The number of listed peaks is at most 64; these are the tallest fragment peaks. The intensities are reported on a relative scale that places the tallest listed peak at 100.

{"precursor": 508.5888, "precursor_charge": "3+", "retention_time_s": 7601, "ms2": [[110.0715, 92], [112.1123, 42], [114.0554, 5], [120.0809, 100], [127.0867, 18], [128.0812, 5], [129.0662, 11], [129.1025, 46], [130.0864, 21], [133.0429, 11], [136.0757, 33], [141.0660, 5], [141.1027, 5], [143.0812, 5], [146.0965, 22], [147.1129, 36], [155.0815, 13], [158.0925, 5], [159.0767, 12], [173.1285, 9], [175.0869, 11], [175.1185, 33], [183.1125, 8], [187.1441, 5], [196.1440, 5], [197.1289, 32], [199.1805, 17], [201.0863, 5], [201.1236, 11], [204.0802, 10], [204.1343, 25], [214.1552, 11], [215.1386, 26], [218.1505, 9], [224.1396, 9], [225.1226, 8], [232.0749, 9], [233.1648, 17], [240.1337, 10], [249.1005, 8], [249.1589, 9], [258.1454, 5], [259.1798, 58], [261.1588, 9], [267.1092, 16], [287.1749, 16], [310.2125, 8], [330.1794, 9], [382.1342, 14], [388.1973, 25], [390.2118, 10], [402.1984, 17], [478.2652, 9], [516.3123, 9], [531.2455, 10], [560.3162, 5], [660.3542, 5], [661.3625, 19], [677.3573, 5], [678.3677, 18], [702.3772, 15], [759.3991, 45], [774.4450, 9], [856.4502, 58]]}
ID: (+26)-FLDEHPGGEEVLR
Estimated confidence: moderate, 80%
Not ruled out: none of these (very low, 20%)
Precursor neutral mass: 1522.745 Da
Peaks accounted for: 120.0809: imm. F; 110.0715: imm. H; 259.1798: a2; 856.4502: y8; 759.3991: y7; 175.1185: y1; 146.0965: a1; 127.0867: int(PG-CO); 402.1984: b3; 267.1092: int(EH); 287.1749: b2; 702.3772: y6; 382.1342: int(DEH); 155.0815: int(PG); 531.2455: b4; 516.3123: y4; 158.0925: y1-NH3

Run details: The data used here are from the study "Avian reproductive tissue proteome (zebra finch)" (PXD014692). Sample: Taeniopygia guttata. Conditions of this sample: run type: fraction series; extract: RIPA buffer protein extract, SDS-PAGE in-gel tryptic digest. The sample was digested using trypsin. Fragment spectra were generated by HCD and measured on Q Exactive.